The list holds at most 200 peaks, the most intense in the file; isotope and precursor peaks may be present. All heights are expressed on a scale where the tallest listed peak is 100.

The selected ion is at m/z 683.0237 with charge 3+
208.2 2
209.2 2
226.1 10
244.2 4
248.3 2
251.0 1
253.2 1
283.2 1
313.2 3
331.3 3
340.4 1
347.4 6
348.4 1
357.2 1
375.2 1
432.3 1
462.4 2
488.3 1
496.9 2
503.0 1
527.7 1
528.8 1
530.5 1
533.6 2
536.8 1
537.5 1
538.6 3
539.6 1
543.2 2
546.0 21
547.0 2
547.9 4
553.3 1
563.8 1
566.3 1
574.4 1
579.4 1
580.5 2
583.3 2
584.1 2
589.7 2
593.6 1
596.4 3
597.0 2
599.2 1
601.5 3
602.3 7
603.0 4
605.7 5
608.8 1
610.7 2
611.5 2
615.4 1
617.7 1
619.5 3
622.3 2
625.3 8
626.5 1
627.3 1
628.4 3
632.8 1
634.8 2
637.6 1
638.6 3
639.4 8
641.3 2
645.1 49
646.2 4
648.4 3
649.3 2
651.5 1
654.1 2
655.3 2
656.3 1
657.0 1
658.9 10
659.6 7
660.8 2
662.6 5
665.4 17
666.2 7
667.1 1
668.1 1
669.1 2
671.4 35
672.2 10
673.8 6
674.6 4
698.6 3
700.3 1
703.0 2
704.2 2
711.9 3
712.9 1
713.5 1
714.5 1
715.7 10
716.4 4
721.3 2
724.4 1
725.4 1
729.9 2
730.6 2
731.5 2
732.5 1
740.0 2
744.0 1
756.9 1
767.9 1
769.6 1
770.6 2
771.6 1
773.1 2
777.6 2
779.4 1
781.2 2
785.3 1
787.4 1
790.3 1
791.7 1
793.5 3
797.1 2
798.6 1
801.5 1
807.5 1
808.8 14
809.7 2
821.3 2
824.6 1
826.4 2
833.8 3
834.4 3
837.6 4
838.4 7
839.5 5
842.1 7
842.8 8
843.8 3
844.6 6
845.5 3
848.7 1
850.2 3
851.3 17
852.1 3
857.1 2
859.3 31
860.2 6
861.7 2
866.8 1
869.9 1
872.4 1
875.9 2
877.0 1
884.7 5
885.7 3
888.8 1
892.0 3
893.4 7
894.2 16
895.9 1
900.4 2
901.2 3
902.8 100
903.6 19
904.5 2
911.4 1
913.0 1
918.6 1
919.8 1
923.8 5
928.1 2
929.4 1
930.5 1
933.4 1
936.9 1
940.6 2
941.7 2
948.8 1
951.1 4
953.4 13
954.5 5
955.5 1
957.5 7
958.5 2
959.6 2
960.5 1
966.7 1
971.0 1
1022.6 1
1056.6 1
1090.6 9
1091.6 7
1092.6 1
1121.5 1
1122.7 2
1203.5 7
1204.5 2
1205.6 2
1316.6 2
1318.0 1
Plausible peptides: {"DKSTWLIIHDNVYDVTK": "high, 99%"}
Modified residues: none
Molecular formula: C93H143N23O29
Calculated mass: 2046.0422 Da
Precursor error: +3.4 ppm
Observed mass: 2046.049 Da
Residues the ladder does not order: N11-V12, V15-T16
Identified fragments: 347.4 y3; 462.4 y4; 625.3 y5; 838.4 y7; 953.4 y8; 1090.6 y9; 546.0 y9^2; 1203.5 y10; 1316.6 y11; 658.9 y11^2; 715.7 y12^2; 808.8 y13^2; 859.3 y14^2; 902.8 y15^2; 645.1 y16^3; 244.2 b2; 331.3 b3; 844.6 b7; 957.5 b8; 547.9 b9^2; 711.9 b12^2; 793.5 b13^2; 851.3 b14^2; 951.1 b16^2; 226.1 b2-H2O; 845.5 b7 isotope; 954.5 y8 isotope; 958.5 b8 isotope; 1091.6 y9 isotope; 1204.5 y10 isotope

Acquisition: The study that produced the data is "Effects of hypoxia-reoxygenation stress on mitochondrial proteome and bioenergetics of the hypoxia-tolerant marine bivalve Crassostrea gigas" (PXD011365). Sample species: Magallana gigas. Recorded for this sample: material: gill mitochondria. Proteins were digested with trypsin. Acquired with CID fragmentation. Fragments were measured at unit resolution, so match them within 0.5 m/z.